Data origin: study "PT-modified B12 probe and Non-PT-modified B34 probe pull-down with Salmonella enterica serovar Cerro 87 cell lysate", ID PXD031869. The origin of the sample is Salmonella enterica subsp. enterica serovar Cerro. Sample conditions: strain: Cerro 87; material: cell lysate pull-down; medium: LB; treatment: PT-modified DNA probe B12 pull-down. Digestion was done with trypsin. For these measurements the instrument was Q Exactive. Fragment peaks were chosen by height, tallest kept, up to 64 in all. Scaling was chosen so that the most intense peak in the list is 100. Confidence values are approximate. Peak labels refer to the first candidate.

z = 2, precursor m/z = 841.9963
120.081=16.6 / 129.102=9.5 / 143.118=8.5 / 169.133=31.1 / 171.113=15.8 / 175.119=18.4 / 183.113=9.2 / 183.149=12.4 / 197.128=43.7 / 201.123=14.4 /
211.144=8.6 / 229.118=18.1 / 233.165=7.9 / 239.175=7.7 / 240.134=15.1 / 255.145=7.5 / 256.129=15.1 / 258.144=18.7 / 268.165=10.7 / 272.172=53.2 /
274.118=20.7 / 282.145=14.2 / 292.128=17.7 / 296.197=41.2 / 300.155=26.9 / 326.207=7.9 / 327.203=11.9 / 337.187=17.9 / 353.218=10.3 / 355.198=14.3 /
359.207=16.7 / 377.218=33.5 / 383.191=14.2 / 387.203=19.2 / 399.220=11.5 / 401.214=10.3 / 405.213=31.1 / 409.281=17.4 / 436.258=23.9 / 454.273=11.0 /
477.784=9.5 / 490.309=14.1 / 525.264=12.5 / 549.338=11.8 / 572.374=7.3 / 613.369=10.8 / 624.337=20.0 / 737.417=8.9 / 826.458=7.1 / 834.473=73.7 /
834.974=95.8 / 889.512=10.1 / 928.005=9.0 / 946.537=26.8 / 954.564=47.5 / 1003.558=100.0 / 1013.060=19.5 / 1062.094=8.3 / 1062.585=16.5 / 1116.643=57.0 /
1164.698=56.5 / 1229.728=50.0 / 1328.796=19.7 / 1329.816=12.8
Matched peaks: [(175.119, "y1 +R"), (272.172, "y2 +P"), (401.214, "y3 +E"), (613.369, "y5 +VL"), (889.512, "y7 +YI"), (946.537, "y8 +G"), (1003.558, "y9 +G"), (1116.643, "y10 +L"), (1229.728, "y11 +L"), (1328.796, "y12 +V"), (256.129, "b3 +SAP"), (355.198, "b4 +V"), (255.145, "y2-NH3"), (337.187, "b4-H2O"), (436.258, "b5-H2O"), (549.338, "b6-H2O"), (327.203, "a4"), (268.165, "internal APV"), (296.197, "internal PVV"), (409.281, "internal PVVL")]
Peptide matches:
1. SAPVVLLGGYIVLEPR	confident, 99%
Modified residues: none; Molecular formula: C79H131N19O21; Calculated mass: 1681.9767 Da; Bond coverage: 11 of 15; Protein: DNA-binding transcriptional repressor DeoR (deoR, A0A2T9QAV6); Species: Salmonella enterica; Order not fixed by the main ion series: S1-P3, Y10-I11, V12-L13